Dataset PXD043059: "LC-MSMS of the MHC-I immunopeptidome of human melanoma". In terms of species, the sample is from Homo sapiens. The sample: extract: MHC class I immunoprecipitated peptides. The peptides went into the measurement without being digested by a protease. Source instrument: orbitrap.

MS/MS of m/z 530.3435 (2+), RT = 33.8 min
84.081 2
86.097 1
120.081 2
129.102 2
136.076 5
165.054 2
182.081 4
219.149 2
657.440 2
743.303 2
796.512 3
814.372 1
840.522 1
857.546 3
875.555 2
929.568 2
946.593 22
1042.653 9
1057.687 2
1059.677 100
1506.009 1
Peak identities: imm K-NH3 = 84.08 | imm L/I = 86.10 | imm F = 120.08 | a2 = 219.15 | y6 = 657.44 | y7-NH3 = 796.51 | b7-NH3 = 840.52 | b7 = 857.55 | precursor = 1059.68
Proposed sequence: FVRKAVRAI, probability 90%
Mods: none; Elemental formula: C49H86N16O10; Bond coverage: 2 of 8; Observed mass: 1058.672 Da